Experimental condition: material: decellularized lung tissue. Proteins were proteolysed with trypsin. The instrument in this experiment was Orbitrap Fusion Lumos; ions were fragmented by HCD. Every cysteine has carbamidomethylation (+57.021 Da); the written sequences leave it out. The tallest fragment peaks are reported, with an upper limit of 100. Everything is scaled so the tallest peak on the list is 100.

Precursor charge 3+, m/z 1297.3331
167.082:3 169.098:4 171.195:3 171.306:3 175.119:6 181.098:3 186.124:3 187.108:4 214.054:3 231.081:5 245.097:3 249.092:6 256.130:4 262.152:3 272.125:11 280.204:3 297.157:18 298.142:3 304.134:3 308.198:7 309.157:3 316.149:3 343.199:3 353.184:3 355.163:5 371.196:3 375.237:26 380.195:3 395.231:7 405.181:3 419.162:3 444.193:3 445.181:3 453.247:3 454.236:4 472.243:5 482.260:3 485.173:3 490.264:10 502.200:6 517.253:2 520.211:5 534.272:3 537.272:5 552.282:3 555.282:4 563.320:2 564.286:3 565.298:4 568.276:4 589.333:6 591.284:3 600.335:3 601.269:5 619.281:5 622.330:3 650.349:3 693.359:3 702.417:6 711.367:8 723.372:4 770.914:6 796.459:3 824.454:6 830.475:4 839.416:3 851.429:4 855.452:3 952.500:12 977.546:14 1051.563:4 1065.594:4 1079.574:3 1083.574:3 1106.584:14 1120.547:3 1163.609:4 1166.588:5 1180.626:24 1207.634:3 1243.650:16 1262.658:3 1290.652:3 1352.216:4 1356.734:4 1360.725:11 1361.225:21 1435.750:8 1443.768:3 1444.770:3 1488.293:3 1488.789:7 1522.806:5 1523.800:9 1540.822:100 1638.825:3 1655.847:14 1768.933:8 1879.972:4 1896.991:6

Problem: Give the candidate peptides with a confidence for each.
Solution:
* GVN[Deamidated]VTM[Oxidation]PAQPGTPPLSSTQLQIDPSLHEFQLVDLSR (prob. 0.95)

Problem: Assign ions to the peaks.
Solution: 175.119 -> y1; 262.152 -> y2; 375.237 -> y3; 490.264 -> y4; 589.333 -> y5; 702.417 -> y6; 830.475 -> y7; 977.546 -> y8; 1106.584 -> y9; 1243.650 -> y10; 622.330 -> y10^2+; 1356.734 -> y11; 1443.768 -> y12; 1540.822 -> y13; 770.914 -> y13^2+; 1655.847 -> y14; 1768.933 -> y15; 1896.991 -> y16; 1163.609 -> y20^2+; 1360.725 -> y24^2+; 1488.293 -> y27^2+; 272.125 -> b3; 371.196 -> b4; 472.243 -> b5; 619.281 -> b6; 343.199 -> y6-17^2+; 1522.806 -> y13-18; 1523.800 -> y13-17; 1638.825 -> y14-17; 1879.972 -> y16-17; 1352.216 -> y24-17^2+; 353.184 -> b4-18; 454.236 -> b5-18; 555.282 -> b6-64; 601.269 -> b6-18; 723.372 -> b8-64; 851.429 -> b9-64; 591.284 -> a6; 169.098 -> internal-PA; 231.081 -> internal-TM[Oxidation]-18; 245.097 -> internal-M[Oxidation]P; 249.092 -> internal-TM[Oxidation]; 256.130 -> internal-PGT; 297.157 -> internal-PAQ; 308.198 -> internal-PPL; 380.195 -> internal-LHE; 395.231 -> internal-PPLS; 405.181 -> internal-EFQ; 444.193 -> internal-M[Oxidation]PAQ; 482.260 -> internal-PPLSS; 552.282 -> internal-PAQPGT; 563.320 -> internal-PGTPPL; 1361.225 -> y24^2+ isotope; 1444.770 -> y12 isotope; 1488.789 -> y27^2+ isotope

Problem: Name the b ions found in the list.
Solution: b3, b4, b5 and b6.

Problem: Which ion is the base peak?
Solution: m/z 1540.822 corresponds to y13, i.e. the last 13 residues (PSLHEFQLVDLSR), charge 1+.

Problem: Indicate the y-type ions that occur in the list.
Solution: y1, y2, y3, y4, y5, y6, y7, y8, y9, y10, y11, y12, y13, y14, y15, y16, y20, y24 and y27.

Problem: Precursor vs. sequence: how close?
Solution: With a calculated m/z of 1297.3262, the error comes to +5.3 ppm.